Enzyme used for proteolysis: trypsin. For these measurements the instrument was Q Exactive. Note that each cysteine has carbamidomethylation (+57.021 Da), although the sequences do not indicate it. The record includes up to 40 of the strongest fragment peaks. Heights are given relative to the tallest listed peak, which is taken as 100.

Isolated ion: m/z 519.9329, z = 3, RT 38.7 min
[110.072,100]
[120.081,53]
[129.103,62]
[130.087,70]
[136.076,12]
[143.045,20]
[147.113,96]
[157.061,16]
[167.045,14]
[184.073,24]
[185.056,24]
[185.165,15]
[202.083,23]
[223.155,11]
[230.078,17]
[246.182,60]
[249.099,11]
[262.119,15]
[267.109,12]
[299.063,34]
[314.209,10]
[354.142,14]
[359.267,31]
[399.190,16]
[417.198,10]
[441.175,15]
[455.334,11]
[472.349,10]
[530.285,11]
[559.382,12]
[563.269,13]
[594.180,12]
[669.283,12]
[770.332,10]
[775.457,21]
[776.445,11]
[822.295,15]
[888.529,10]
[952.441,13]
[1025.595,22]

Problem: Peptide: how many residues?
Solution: 14 residues.

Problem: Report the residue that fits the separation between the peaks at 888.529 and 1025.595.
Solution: That is a gap of 137.066, so it matches histidine (H) (residue mass 137.059).

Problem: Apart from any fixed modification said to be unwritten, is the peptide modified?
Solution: The answer is no.

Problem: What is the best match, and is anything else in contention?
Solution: NDSSEHIDTSIIVK, 0.99

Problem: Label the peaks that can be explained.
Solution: H immonium = 110.07 | y1-H2O = 129.10 | y1-NH3 = 130.09 | y1 = 147.11 | a2 = 202.08 | b2 = 230.08 | y2 = 246.18 | int(EH-H2O) = 249.10 | int(EH) = 267.11 | int(SII) = 314.21 | int(SEH) = 354.14 | y3 = 359.27 | int(IDTS) = 417.20 | b8-NH3^2 = 441.18 | y4 = 472.35 | y5 = 559.38 | y7 = 775.46 | y8 = 888.53 | y9 = 1025.60